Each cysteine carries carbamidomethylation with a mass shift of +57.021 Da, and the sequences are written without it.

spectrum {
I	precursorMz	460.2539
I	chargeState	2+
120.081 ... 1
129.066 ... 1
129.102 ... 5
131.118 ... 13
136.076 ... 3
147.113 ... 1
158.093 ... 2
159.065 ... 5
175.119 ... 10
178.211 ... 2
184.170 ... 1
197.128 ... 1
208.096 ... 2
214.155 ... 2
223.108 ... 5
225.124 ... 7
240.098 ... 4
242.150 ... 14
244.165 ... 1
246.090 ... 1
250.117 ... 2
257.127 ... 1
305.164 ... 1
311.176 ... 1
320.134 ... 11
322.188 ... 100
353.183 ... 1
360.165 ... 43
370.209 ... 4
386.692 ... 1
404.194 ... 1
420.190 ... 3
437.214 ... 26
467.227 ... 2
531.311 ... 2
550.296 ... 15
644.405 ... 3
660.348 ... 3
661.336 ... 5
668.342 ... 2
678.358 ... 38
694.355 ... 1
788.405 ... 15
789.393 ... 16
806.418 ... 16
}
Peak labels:
| m/z | ion |
|---|---|
| 175.119 | y1 |
| 322.188 | y2 |
| 437.214 | y3 |
| 550.296 | y4 |
| 678.358 | y5 |
| 806.418 | y6 |
| 242.150 | b2 |
| 370.209 | b3 |
| 158.093 | y1-17 |
| 305.164 | y2-17 |
| 420.190 | y3-17 |
| 661.336 | y5-17 |
| 789.393 | y6-17 |
| 225.124 | b2-17 |
| 353.183 | b3-17 |
| 214.155 | a2 |
| 257.127 | internal QQ |
| 120.081 | immonium F |
Proposed peptides: {"IQQLN(+0.98)FR": "99%"}
Modified residues: deamidation on N5 | Elemental formula: C41H66N12O12 | Explained intensity: 66% | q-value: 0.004

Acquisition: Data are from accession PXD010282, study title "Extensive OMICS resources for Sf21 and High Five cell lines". Species listed for the study: Spodoptera frugiperda and Trichoplusia ni. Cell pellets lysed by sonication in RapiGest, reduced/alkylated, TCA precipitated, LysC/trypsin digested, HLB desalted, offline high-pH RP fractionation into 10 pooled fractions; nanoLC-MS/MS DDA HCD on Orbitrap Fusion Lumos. Conditions of this sample: strain: High Five; material: cells; extract: tryptic peptides, high pH reversed-phase prefractionated; method: MaxQuant Andromeda peak list, HCD FTMS. Proteins were cut into peptides with trypsin. Fragment peaks have been charge-reduced to 1+ wherever their charge could be determined.